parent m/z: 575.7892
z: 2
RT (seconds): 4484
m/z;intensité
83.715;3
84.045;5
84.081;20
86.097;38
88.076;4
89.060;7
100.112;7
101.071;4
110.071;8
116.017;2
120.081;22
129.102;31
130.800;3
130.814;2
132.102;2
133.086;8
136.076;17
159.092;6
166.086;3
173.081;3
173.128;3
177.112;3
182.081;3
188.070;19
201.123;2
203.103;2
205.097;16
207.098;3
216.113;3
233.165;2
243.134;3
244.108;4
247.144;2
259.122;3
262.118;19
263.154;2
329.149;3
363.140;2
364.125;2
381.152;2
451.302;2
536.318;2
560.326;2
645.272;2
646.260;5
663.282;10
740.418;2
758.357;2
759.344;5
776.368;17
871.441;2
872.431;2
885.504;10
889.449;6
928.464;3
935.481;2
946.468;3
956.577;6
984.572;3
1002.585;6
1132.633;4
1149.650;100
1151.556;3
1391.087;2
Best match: QHDPGQLLGW [90%]
Error: +6.2 ppm; Matched intensity: 33%; From protein: Zinc finger protein 446 (ZNF446, Q9NWS9); Location: 105-114; Organism: Homo sapiens; Stretches of unproven order: Q1-D3, P4-Q6
Peak annotations:
- imm Q-17, 84.045
- imm L/I, 86.097
- a1, 101.071
- imm H, 110.071
- imm W, 159.092
- y1, 205.097
- y2-18, 244.108
- y2, 262.118
- b3-18, 363.140
- b3-17, 364.125
- b3, 381.152
- b6-18, 645.272
- b6-17, 646.260
- b6, 663.282
- b7-18, 758.357
- b7-17, 759.344
- b7, 776.368
- b8-18, 871.441
- b8-17, 872.431
- b8, 889.449
- b9-18, 928.464
- b9, 946.468

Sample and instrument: The analysed material came from Homo sapiens. Sample details: material: lung tumor tissue; clinical group: non-small cell lung carcinoma; extract: MHC class I immunoprecipitation (W6/32), eluted peptides. The analysis was done without digesting the sample with a protease. The spectra were recorded on orbitrap.